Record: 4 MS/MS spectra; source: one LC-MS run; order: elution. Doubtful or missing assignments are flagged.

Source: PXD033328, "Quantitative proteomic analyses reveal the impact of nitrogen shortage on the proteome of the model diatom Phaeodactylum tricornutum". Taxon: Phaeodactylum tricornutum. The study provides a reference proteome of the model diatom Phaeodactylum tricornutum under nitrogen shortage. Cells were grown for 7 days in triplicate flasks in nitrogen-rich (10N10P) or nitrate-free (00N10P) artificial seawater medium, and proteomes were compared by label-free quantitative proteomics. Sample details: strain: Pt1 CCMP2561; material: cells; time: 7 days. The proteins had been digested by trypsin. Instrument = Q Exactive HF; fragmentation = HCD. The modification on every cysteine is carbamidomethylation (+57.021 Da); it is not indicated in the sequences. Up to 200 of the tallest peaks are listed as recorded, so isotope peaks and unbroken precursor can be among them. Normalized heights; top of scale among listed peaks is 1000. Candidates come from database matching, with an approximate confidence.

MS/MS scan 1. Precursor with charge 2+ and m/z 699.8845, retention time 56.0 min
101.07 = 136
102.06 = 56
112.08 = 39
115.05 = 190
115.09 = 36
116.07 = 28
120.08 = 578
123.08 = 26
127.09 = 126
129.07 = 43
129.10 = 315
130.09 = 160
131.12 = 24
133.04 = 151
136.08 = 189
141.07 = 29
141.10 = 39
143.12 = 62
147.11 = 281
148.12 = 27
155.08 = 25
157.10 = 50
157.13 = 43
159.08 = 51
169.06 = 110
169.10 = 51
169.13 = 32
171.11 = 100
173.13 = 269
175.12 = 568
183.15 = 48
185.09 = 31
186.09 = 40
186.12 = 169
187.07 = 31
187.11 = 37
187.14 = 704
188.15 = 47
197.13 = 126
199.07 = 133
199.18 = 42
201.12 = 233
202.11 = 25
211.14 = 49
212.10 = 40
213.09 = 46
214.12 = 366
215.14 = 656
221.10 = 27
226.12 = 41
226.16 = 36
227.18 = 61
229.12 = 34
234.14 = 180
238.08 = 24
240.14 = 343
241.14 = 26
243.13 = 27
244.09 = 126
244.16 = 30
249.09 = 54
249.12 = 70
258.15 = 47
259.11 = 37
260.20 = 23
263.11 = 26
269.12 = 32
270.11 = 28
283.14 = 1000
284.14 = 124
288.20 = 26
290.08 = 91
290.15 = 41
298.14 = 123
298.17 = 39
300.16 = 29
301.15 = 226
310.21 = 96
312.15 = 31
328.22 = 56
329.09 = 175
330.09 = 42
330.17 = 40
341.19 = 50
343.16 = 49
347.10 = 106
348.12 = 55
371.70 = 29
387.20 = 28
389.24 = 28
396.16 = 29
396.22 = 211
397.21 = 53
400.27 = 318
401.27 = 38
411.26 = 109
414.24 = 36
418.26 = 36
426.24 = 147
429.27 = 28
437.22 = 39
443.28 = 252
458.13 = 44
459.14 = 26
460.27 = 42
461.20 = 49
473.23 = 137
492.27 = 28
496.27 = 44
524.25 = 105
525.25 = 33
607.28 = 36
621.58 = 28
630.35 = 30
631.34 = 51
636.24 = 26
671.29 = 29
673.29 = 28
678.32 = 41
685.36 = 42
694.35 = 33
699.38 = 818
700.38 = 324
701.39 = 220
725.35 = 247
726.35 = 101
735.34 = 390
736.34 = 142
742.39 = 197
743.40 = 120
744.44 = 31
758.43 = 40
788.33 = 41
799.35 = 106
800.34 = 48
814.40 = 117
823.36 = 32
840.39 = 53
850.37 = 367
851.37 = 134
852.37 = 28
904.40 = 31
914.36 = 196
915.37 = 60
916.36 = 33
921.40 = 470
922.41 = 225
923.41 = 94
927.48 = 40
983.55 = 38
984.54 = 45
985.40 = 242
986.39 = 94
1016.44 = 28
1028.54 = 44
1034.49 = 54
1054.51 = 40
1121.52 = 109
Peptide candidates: no reliable match

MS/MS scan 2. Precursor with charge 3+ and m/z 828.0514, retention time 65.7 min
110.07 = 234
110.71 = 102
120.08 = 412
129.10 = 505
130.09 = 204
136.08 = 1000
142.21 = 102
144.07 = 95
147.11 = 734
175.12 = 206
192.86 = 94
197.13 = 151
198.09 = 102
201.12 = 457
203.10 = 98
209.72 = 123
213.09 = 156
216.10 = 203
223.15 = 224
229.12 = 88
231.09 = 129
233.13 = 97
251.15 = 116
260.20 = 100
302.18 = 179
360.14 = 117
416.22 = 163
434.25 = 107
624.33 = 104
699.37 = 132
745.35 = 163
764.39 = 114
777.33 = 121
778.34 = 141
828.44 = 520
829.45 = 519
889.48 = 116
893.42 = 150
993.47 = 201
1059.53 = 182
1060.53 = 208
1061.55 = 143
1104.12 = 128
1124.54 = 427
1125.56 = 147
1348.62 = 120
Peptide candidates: {"KGESQTNM[Oxidation]EITDENDWNTLLK": 0.90}
Theoretical neutral mass: 2481.1329 Da
Intensity explained: 20%
Source protein: T-complex protein 1 subunit gamma (PHATRDRAFT_21789, B7G4D0)
Order not shown by the fragments: K1-N7, M8-I10, T11-N14, D15-L19
Fragment assignments:
y1-H2O: 129.10
y1-NH3: 130.09
y1: 147.11
y2: 260.20
b7: 745.35
y7: 889.48
y11: 1348.62

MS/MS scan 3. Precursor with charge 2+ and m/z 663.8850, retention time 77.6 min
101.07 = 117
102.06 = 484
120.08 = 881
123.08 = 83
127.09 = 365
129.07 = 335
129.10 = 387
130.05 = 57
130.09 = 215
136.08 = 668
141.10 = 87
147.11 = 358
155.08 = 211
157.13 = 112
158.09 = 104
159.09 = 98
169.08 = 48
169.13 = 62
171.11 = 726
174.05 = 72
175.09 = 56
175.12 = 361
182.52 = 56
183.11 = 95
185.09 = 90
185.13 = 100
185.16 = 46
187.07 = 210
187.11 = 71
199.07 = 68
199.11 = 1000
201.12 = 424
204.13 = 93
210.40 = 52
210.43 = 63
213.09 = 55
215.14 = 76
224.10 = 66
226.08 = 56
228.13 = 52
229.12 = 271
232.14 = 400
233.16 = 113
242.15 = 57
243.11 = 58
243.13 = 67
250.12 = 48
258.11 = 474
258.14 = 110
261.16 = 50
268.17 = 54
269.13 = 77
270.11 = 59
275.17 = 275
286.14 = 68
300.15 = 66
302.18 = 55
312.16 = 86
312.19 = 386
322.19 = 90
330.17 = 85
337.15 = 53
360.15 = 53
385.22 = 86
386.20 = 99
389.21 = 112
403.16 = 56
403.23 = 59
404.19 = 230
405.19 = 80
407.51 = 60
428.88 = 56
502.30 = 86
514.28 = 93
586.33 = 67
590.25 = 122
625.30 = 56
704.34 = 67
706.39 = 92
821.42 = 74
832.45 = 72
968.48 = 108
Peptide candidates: not identified

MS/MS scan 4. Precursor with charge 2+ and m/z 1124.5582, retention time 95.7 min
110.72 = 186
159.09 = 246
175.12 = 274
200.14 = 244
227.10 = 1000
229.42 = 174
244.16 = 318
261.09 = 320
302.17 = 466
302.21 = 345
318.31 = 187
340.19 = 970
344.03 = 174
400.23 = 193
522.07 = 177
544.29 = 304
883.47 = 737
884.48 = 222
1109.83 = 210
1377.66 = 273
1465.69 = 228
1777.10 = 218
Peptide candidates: unidentified